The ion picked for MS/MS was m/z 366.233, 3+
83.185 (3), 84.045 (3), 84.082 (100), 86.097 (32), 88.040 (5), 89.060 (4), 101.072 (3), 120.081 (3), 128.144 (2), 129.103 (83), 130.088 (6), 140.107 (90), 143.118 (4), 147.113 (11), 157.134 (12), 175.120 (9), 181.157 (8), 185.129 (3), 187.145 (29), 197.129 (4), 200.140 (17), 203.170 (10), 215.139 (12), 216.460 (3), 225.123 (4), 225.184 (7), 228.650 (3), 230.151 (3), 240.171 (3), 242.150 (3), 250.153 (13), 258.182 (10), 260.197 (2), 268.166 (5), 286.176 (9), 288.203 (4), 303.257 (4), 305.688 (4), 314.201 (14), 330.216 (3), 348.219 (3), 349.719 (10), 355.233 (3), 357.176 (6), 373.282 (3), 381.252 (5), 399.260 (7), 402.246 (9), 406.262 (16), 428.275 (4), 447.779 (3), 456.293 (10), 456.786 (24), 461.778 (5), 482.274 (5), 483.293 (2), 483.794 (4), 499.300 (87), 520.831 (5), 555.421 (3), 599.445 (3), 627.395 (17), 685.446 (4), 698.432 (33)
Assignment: K(prop)TLAKPNIR [0.90]
Modified residues: propionylation on K1
Monoisotopic mass: 1095.6764 Da
Protein: Trifunctional enzyme subunit beta, mitochondrial (HADHB, P55084)
Taxon: Homo sapiens
Neutral mass: 1095.677 Da
Order taken from the database: none
Labelled peaks:
* 84.082 = K-NH3 immonium
* 86.097 = L/I immonium
* 157.134 = a1
* 175.120 = y1
* 185.129 = int LA
* 187.145 = int TL-CO
* 197.129 = int TL-H2O
* 200.140 = int AK
* 215.139 = int TL
* 250.153 = y4++
* 258.182 = a2
* 268.166 = b2-H2O
* 286.176 = b2
* 288.203 = y2
* 305.688 = y5-NH3++
* 314.201 = y5++
* 349.719 = y6++
* 381.252 = b3-H2O
* 399.260 = b3
* 402.246 = y3
* 406.262 = y7++
* 447.779 = y8-H2O++
* 456.786 = y8++
* 482.274 = y4-NH3
* 499.300 = y4
* 627.395 = y5
* 698.432 = y6

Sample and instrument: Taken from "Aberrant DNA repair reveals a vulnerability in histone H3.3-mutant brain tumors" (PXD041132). Species: Homo sapiens. Recorded for this sample: strain: U2OS; material: cells (histone gel bands from total extract). Protein cleavage by trypsin. The measurements used Q Exactive HF as the mass spectrometer and HCD for fragmentation.